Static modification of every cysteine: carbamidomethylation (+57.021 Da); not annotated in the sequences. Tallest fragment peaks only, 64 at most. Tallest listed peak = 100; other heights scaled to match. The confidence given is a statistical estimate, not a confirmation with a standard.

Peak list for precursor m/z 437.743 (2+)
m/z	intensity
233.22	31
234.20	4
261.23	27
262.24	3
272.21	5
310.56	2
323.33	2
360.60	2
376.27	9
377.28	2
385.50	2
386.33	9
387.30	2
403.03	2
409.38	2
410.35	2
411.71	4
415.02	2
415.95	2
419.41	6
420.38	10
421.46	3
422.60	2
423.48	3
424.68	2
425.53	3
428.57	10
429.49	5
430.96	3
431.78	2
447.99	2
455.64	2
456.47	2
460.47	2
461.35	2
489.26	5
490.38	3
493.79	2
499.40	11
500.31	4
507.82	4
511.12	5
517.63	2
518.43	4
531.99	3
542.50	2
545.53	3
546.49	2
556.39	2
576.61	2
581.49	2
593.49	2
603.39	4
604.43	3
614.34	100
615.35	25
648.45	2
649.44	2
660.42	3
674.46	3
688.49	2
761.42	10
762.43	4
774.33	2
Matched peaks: y2 at 272.21 | y3 at 386.33 | y4 at 499.40 | y5 at 614.34 | y6 at 761.42 | b2 at 261.23 | b3 at 376.27 | b4 at 489.26 | b5 at 603.39 | a2 at 233.22 | parent-H2O²⁺ at 428.57 | b3 isotope at 377.28 | y3 isotope at 387.30 | y4 isotope at 500.31 | y5 isotope at 615.35 | y6 isotope at 762.43
Proposed sequence: LFDLNPR (80%); alternatively IFDINPR (15%)
Observed mass: 873.471 Da

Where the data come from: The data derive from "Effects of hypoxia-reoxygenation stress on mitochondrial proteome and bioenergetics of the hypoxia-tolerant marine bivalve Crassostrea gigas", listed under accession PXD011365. The sample originates from Magallana gigas. Conditions of this sample: material: gill mitochondria; extract: phosphoprotein-enriched mitochondrial proteins. Enzyme: trypsin. Spectra were acquired by CID fragmentation. Fragment tolerance: 0.5 m/z.